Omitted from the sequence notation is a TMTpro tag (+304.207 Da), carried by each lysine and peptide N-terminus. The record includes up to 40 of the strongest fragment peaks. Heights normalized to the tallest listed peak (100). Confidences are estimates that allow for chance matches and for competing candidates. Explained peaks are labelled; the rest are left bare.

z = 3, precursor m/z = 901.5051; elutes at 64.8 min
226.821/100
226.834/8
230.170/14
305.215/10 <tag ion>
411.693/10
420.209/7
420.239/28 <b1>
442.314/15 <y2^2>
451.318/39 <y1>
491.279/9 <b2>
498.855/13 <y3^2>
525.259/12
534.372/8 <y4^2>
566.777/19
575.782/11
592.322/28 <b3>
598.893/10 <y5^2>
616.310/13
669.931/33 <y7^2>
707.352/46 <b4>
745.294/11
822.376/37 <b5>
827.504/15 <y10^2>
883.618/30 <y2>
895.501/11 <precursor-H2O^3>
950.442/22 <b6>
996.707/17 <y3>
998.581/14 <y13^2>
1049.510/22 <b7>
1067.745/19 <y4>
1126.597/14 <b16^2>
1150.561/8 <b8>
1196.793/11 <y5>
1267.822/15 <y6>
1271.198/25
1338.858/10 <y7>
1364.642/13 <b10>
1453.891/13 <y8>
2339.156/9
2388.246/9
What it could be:
1. DATN(deam)DQVTVDAAEAIKK (0.99)
Modified residues: deamidation on N4; Calculated monoisotopic mass: 2701.4956 Da; Precursor mass error: -0.8 ppm; Intensity explained: 67%; Protein: Isocitrate dehydrogenase [NADP] (icdA, Q6MH39); Position in protein: 50-66; Species: Bdellovibrio bacteriovorus; Neutral mass: 2701.493 Da

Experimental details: The peptides come from proteins digested with trypsin. The mass spectrometer used for acquisition was Orbitrap Fusion Lumos.